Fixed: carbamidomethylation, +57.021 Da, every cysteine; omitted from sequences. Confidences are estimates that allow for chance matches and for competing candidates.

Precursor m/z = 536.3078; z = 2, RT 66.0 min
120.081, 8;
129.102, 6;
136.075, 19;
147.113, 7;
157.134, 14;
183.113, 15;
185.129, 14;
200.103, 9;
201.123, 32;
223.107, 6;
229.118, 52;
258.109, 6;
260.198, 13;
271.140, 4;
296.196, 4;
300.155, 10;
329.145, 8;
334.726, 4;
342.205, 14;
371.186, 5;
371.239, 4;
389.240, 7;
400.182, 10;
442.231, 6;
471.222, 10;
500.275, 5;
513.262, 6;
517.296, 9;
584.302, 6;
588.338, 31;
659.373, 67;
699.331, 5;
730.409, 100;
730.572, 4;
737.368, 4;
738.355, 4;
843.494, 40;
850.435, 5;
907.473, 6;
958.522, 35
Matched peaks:
ion	m/z
y1 +K	147.113
y2 +L	260.198
y3 +E	389.240
y4 +Q	517.296
y5 +A	588.338
y6 +A	659.373
y7 +A	730.409
y8 +I	843.494
y9 +D	958.522
b2 +LD	229.118
b3 +I	342.205
y1-H2O	129.102
y4-NH3	500.275
a2	201.123
internal IA-CO	157.134
internal IA	185.129
internal AQ	200.103
internal QE	258.109
internal AAQ	271.140
internal DIA	300.155
internal AQE	329.145
internal AAQE	400.182
internal AQEL	442.231
Leading candidate: LDIAAAQELK
Match probability: 0.99
PTMs: none | Chemical formula: C47H82N12O16 | Monoisotopic mass: 1070.5972 Da | Mass error: +3.6 ppm | Matched intensity: 81% | Bond coverage: 9 of 9 | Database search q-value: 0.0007 | Source protein: PPM-type phosphatase domain-containing protein (RvY_11117-1, A0A1D1VF16) | Location: 443-452 | Species: Ramazzottius varieornatus | Observed mass: 1070.601 Da | Order not fixed by the main ion series: none

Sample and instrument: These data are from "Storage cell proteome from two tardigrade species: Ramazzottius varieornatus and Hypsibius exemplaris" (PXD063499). Species in the dataset: Ramazzottius varieornatus and Hypsibius exemplaris. Enzyme: trypsin. Fragmentation by HCD; spectra measured on Orbitrap Exploris 480.